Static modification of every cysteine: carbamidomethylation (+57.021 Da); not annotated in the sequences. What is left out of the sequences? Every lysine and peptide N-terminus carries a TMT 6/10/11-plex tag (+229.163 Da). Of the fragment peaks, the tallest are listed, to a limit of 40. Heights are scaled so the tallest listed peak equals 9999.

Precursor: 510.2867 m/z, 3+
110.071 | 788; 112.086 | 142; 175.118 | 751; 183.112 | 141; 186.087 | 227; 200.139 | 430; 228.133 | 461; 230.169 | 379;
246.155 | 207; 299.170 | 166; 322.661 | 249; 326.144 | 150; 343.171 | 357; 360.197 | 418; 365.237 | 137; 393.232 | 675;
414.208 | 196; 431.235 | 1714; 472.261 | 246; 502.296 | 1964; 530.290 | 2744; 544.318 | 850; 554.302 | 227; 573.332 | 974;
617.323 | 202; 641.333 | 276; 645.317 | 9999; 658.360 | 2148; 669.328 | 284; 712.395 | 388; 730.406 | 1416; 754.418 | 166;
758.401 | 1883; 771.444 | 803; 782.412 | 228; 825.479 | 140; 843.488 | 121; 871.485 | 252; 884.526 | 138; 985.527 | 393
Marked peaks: 175.118: y1, 246.155: y2, 360.197: y3, 431.235: y4, 544.318: y5, 658.360: y6, 771.444: y7, 884.526: y8, 393.232: b1, 530.290: b2, 645.317: b3, 758.401: b4, 871.485: b5, 985.527: b6, 343.171: y3-17, 414.208: y4-17, 641.333: y6-17, 754.418: y7-17, 365.237: a1, 502.296: a2, 617.323: a3, 730.406: a4, 843.488: a5, 186.087: int AN, 200.139: int LN-28, 228.133: int LN, 299.170: int NIA, 110.071: H immonium, 112.086: R-17 immonium, 230.169: tag ion
Candidate peptides:
#1 YHDLLNIANAR (0.99)
Molecular formula: C65[13C]4H110N19[15N]O19; Calculated monoisotopic mass: 1527.8361 Da; Precursor mass error: +1.4 ppm; Share of listed intensity explained: 91%; Bond coverage: 10 of 10; Species: Nematostella vectensis; Measured neutral mass: 1527.838 Da; Residues whose order the peaks leave open: none

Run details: Organism(s): Nematostella vectensis. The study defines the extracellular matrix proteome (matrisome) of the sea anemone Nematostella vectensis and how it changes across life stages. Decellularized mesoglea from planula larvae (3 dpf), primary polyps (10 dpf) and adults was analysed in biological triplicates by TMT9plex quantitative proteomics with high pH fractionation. Conditions of this sample: material: decellularized mesoglea (extracellular matrix). The proteins had been digested by trypsin. Recorded on Q Exactive.